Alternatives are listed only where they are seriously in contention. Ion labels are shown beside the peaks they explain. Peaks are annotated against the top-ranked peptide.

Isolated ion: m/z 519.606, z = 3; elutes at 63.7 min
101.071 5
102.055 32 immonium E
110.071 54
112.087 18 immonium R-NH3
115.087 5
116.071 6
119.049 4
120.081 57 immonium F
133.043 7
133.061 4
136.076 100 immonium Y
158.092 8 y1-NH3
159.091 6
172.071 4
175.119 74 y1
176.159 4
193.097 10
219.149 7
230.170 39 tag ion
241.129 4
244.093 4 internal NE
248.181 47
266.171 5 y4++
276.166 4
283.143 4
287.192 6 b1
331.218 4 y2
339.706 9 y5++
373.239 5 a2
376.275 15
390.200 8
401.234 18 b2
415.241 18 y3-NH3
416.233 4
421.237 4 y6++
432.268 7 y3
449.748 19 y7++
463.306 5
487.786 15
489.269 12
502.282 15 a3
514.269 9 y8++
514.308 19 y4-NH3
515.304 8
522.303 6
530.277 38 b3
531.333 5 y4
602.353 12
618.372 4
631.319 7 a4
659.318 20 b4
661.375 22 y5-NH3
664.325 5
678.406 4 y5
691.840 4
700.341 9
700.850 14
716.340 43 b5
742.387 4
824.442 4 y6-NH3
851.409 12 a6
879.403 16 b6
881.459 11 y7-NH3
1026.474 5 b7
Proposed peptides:
- [TMT6plex]-GNEEGYFVTRR [almost certain, 99%]
Mods: a TMT 6/10/11-plex tag on the N-terminus
Chemical formula: C65[13C]4H106N19[15N]O21
Theoretical neutral mass: 1555.7946 Da
Matched intensity: 69%
Bonds covered: 10 of 10
Source protein: Fibulin-2 (Fbln2, P37889)
Protein positions: 1161-1171
Measured neutral mass: 1555.796 Da
Residues whose order the peaks leave open: none

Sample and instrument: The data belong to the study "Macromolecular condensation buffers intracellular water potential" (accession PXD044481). Material from Mus musculus was analysed. Primary mouse lung fibroblasts were adapted for two weeks to different temperatures and medium osmolarities to study proteome and phosphoproteome adaptation to changes in water potential. Ten samples (five conditions in duplicate) were TMT-labelled, pooled and fractionated. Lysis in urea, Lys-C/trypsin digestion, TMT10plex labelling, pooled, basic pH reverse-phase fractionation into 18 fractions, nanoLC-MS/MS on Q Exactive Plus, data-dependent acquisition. The sample: material: primary lung fibroblasts; tmt channels: control, hypoosmotic, hyperosmotic, low temperature, high temperature (duplicates) mixed in one run. The sample was digested using trypsin. The fragments were produced by HCD.